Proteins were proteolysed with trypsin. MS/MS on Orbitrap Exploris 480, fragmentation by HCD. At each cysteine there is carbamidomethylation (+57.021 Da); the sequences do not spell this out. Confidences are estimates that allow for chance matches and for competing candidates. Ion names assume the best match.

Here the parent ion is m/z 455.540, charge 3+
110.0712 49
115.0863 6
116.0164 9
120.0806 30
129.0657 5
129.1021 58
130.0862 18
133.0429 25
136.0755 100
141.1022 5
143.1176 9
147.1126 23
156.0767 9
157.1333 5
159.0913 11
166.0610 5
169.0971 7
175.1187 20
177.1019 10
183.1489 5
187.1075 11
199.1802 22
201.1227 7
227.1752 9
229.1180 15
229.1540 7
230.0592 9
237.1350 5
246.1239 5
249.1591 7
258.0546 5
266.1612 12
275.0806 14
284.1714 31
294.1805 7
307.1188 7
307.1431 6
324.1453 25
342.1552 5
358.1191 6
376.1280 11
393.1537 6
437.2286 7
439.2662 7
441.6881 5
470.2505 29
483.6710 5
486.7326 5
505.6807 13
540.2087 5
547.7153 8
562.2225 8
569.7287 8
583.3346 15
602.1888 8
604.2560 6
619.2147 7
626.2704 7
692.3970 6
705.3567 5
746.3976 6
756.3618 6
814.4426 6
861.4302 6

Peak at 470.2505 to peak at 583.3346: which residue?
Measured gap 113.0841 versus residue mass 113.0841: a match to leucine or isoleucine (L/I).

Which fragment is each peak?
147.1126 → y1 +K
284.1714 → y2 +H
470.2505 → y3 +W
583.3346 → y4 +I
746.3976 → y5 +Y
861.4302 → y6 +D
275.0806 → b2 +CN
376.1280 → b3 +T
619.2147 → b5 +QD
129.1021 → y1-H2O
130.0862 → y1-NH3
266.1612 → y2-H2O
486.7326 → y7-NH3++
258.0546 → b2-NH3
358.1191 → b3-H2O
602.1888 → b5-NH3
133.0429 → a1
324.1453 → internal WH
437.2286 → internal IWH
110.0712 → imm(H)
136.0755 → imm(Y)
159.0913 → imm(W)

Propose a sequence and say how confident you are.
CNTQDYIWHK
Estimated confidence: 0.99
Not ruled out: none in contention

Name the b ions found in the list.
b2, b3 and b5.